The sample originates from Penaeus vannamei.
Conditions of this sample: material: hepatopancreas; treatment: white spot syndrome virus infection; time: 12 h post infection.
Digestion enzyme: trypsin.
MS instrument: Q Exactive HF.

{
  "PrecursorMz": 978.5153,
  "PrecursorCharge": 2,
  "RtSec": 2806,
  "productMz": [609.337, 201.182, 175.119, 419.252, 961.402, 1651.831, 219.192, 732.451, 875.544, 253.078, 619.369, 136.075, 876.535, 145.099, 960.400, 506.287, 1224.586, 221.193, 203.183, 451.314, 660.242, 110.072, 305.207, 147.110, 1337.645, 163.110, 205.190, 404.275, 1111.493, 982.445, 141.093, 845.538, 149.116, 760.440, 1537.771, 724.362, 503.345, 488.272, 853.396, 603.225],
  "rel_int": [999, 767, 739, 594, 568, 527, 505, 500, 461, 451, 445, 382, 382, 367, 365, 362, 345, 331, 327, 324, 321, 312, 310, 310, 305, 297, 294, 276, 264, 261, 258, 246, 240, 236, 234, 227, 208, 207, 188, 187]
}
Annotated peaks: 175.119 y1 | 609.337 y5 | 724.362 y6 | 853.396 y7 | 982.445 y8 | 1111.493 y9 | 1224.586 y10 | 1337.645 y11 | 1537.771 y13 | 419.252 b1 | 506.287 b2 | 619.369 b3 | 732.451 b4 | 845.538 b5 | 488.272 b2-H2O | 136.075 immonium Y
Proposed peptide: [+304.2054]-NSLLIEEEDYTGLR
Reliability: secure
Formula: C78[13C]7H138N21[15N]O30
Bonds covered: 10 of 13
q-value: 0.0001
Measured neutral mass: 1955.016 Da
Peptide ends: one end was not made by the enzyme
Residues the ladder does not order: Y10-L13